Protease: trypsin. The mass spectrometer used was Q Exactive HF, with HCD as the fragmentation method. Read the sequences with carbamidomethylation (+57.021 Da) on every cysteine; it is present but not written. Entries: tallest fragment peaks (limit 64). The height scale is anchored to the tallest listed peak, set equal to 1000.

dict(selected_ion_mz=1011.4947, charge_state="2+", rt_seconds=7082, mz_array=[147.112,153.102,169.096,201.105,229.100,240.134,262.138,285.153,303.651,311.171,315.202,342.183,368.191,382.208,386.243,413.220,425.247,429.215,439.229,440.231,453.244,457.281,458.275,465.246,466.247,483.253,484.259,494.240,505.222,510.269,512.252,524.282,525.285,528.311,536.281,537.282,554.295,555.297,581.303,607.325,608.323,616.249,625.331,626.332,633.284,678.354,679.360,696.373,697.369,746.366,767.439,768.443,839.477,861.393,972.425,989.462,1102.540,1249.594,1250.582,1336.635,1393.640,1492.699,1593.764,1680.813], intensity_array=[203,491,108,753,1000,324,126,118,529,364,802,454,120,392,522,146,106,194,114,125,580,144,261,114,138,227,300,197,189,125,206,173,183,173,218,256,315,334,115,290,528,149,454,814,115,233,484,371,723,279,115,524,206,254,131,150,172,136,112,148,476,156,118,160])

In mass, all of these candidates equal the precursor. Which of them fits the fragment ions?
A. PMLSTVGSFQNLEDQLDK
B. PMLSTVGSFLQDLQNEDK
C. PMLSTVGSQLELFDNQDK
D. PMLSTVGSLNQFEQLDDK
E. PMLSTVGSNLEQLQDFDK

Which one? B, PMLSTVGSFLQDLQNEDK.

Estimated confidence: 99%
Fragment assignments: 147.112 y1 | 262.138 y2 | 505.222 y4 | 633.284 y5 | 746.366 y6 | 861.393 y7 | 989.462 y8 | 1102.540 y9 | 1249.594 y10 | 1336.635 y11 | 1393.640 y12 | 1492.699 y13 | 1593.764 y14 | 1680.813 y15 | 229.100 b2 | 342.183 b3 | 429.215 b4 | 616.249 y5-NH3 | 972.425 y8-NH3 | 512.252 b5-H2O | 201.105 a2